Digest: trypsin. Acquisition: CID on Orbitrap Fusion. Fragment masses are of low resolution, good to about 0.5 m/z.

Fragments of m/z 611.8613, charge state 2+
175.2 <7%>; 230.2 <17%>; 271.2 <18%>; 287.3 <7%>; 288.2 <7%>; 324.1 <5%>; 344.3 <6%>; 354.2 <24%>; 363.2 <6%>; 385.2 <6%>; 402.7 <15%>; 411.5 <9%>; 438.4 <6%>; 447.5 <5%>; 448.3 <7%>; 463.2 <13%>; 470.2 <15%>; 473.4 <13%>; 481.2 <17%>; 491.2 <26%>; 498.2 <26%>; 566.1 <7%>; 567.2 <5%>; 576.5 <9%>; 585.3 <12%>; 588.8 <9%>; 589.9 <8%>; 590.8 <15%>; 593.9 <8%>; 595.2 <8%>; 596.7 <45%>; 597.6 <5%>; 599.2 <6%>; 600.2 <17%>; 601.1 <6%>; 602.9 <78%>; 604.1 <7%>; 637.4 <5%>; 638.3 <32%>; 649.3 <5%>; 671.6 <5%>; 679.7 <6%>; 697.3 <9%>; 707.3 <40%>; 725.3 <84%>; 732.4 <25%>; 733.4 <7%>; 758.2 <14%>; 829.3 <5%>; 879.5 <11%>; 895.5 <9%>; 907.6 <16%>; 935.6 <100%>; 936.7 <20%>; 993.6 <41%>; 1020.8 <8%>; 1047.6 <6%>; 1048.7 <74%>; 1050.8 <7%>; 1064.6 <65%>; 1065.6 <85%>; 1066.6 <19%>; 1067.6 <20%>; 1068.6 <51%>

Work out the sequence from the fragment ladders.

The precursor, m/z 611.8613 with charge state 2+, has neutral mass 1221.708 Da.

The y series goes from the C-terminus, and its starting value is water plus a proton (19.018):
y1 175.2: +156.2 = R
y2 288.2: +113.0 = L/I
y4 498.2: +210.0 = a gap that may be L/I + P (this step gives no order)
y5 585.3: +87.1 = S
y6 732.4: +147.1 = F
y7 879.5: +147.1 = F
From the last y ion to the intact peptide (MH+): 343.2 = a gap consistent with N, or G + G, after taking off the terminal +229.16

The b-ion series, read from the N-terminus, with a start of 1.007 (one proton):
b1 287.3: +286.3 = G with the terminal +229.16
b2 344.3: +57.0 = G
b3 491.2: +146.9 = F
b4 638.3: +147.1 = F
b5 725.3: +87.0 = S
b7 935.6: +210.3 = a gap that may be L/I + P (this step gives no order)
b8 1048.7: +113.1 = L/I
(MH+ - H2O) less the final b ion: 156.0 = R

Partial sequence: [+229.1629]-GGFFS(210.3 Da)LR. I and L are not distinguished.

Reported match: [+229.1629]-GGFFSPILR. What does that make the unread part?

- PI: calculated 210.137, observed 210.3
Total: 1221.707 Da calculated, 1221.708 Da from the precursor.

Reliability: 99%
Ion assignments: y1 = 175.2; y2 = 288.2; y4 = 498.2; y5 = 585.3; y6 = 732.4; y7 = 879.5; b1 = 287.3; b2 = 344.3; b3 = 491.2; b4 = 638.3; b5 = 725.3; b7 = 935.6; b8 = 1048.7; y2-NH3 = 271.2; y4-NH3 = 481.2; b3-H2O = 473.4; b5-H2O = 707.3; a3 = 463.2; a5 = 697.3; precursor-H2O^2 = 602.9; y6 13C = 733.4